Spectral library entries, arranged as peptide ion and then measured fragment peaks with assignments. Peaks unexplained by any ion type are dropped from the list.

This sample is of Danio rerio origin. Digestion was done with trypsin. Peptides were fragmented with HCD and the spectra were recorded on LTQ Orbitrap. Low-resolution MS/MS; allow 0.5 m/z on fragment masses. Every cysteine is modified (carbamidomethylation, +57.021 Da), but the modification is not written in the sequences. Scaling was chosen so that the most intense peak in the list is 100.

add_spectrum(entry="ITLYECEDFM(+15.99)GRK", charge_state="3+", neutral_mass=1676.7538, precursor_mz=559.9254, mass=[120.2,136.1,187.2,197.1,215.1,360.1,529.6,554.0,594.3,675.9,732.5,766.2,783.0,898.3,1058.4,1059.4,1187.4,1188.4], rel=[10,100,63,18,33,18,17,37,33,91,73,18,64,10,15,12,11,10], annotation=["Imm-F","Imm-Y","a2","b2-H2O","b2","y3","y8 2+","p-H2O 3+","y9 2+","y10 2+","y11 2+","b12 2+","y12 2+","y7","y8","y8 isotope","y9","y9 isotope"])
Assignment confidence: secure, 99%

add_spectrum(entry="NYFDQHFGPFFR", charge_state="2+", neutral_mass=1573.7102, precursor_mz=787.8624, mass=[136.2,175.1,250.1,278.2,425.2,454.2,540.2,566.4,623.3,649.5,770.4,771.4,779.0,907.5,1018.4,1150.5,1297.5,1298.7], rel=[39,24,75,43,29,19,19,22,73,51,100,29,42,75,22,71,52,30], annotation=["Imm-Y","y1","a2","b2","b3","y7 2+","b4","y4","y5","y10 2+","y6","y6 isotope","p-H2O 2+","y7","y8-NH3","y9","y10","y10 isotope"])
Assignment confidence: secure, 99%

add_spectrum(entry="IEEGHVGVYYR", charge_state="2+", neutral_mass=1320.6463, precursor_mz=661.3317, mass=[136.1,175.2,215.1,243.1,338.2,447.3,475.8,538.2,540.3,566.2,604.9,652.5,657.3,756.4,893.5,950.5,1079.5,1080.4,1208.6], rel=[35,18,66,39,11,37,14,29,48,30,47,46,100,47,19,35,52,24,13], annotation=["Imm-Y","y1","a2","b2","y2","y7 2+","y8 2+","a5","y9 2+","b5","y10 2+","p-H2O 2+","y5","y6","y7","y8","y9","y9 isotope","y10"])
Assignment confidence: secure, 99%

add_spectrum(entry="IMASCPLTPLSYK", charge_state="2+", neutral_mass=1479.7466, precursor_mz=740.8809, mass=[217.2,245.1,299.2,316.1,397.2,403.3,459.9,539.7,563.2,607.3,608.3,690.4,708.4,709.5,821.4,900.4,918.5,919.5,1078.5,1079.6,1165.6,1166.6,1236.6,1237.6], rel=[59,45,12,15,8,6,10,6,5,50,14,5,15,6,7,7,100,45,21,10,33,13,43,27], annotation=["a2","b2","b3-NH3","b3","y3","b4","y8 2+","y9 2+","b5","y5","y5 isotope","y6-H2O","y6","y6 isotope","y7","y8-H2O","y8","y8 isotope","y9","y9 isotope","y10","y10 isotope","y11","y11 isotope"])
Assignment confidence: secure, 99%